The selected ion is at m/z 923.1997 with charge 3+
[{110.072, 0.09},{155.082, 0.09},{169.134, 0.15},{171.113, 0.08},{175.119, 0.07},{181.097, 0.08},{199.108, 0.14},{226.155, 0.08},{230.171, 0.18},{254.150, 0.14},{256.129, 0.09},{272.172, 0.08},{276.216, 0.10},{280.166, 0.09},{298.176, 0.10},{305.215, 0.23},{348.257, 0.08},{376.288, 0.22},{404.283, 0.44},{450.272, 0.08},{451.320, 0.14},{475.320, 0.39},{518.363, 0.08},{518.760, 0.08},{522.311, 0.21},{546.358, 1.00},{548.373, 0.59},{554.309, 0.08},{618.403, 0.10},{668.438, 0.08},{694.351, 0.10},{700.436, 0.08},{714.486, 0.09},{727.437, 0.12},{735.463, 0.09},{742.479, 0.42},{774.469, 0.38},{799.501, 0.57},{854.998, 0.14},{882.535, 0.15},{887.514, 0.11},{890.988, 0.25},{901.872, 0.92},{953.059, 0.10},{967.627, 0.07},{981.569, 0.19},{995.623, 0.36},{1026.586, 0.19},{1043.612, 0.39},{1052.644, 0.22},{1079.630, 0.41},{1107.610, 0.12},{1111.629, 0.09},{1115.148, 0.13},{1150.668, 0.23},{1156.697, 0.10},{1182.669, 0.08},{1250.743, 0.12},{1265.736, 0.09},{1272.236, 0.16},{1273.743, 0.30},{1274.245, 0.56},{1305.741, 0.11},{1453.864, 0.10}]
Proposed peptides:
1. (tmtpro)-VAAPVGPVGPTPTVLPM(ox)GAPVPR(me)PR [85%]
PTMs: a TMTpro tag on the N-terminus, oxidation on M17 and methylation on R23 | Chemical formula: C120[13C]7H212N32[15N]2O32S | Calculated mass: 2766.5903 Da | Bond coverage: 12 of 24 | From protein: Splicing factor 3B subunit 2 (SF3B2, Q13435) | Residues: 223-247 | Taxon: Homo sapiens | Observed mass: 2766.577 Da | Order taken from the database: P4-V5, P7-V8, P10-T11, P12-L15, P16-A19, P20-R23
Fragment ions:
- 546.36: b3
- 901.87: precursor-CH4SO^3
- 799.50: b6
- 404.28: b1
- 742.48: b5
- 1079.63: y22-CH4SO^2
- 1043.61: y10-CH4SO
- 475.32: b2
- 995.62: b8
- 305.22: tag ion
- 1150.67: y24-CH4SO^2
- 376.29: a1
- 1052.64: b9
- 522.31: y4-NH3
- 254.15: int. PVG
- 1107.61: y10
- 1250.74: b11
- 1453.86: y14-CH4SO
- 298.18: int. PTV
- 1156.70: y11-CH4SO
- 714.49: a5
- 256.13: int. GPT
- 1111.63: y22^2
- 280.17: int. PTV-H2O
- 735.46: y6
- 554.31: y10^2
- 272.17: y2
- 450.27: int. PVGPV
- 1182.67: y24^2
- 518.36: a3
- 967.63: a8
- 175.12: y1

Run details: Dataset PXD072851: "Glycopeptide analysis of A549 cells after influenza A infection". Experimental condition: organism: Homo sapiens; influenza A virus; strain: A549; material: cells; fraction: F14. The digestion used trypsin. Method used for fragmentation: HCD.